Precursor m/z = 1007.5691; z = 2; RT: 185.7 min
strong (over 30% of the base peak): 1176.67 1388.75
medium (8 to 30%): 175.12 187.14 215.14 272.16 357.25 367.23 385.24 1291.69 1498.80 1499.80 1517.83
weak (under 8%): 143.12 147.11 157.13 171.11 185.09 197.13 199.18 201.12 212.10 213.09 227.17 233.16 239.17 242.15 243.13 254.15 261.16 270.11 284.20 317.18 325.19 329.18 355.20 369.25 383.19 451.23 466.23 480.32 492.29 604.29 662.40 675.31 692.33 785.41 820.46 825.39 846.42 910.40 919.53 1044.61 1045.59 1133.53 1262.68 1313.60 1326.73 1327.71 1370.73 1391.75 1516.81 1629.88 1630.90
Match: TIGLLQPDGISVSAGLAFVR, 99%
Formula: C91H152N24O27; Monoisotopic mass: 2013.1259 Da; Matched intensity: 82%; Bonds covered: 12 of 19; Neutral mass: 2013.124 Da
Explained peaks: internal-IG-CO 143.12, internal-IG 171.11, y1 175.12, internal-PD-CO 185.09, a2 187.14, b2-H2O 197.13, internal-LL-CO 199.18, internal-IS 201.12, internal-PD 213.09, b2 215.14, internal-LL 227.17, internal-LQ 242.15, b3-H2O 254.15, internal-PDG 270.11, b3 272.16, internal-IGL 284.20, internal-SAGL 329.18, a4 357.25, b4-H2O 367.23, internal-PDGI 383.19, b4 385.24, b5-H2O 480.32, y4 492.29, y6 662.40, y8 820.46, y9 919.53, y12 1176.67, y13 1291.69, y14-H2O 1370.73, y14 1388.75, b15-H2O 1391.75, y15-H2O 1498.80, y15-NH3 1499.80, y15 1516.81, y15 13C 1517.83, y16 1629.88, y16 13C 1630.90

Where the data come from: The sample was obtained from Schistosoma mansoni. Sample details: material: male head; time: adult, 45 days after mouse infection; sex: male. The enzyme used for digestion was trypsin.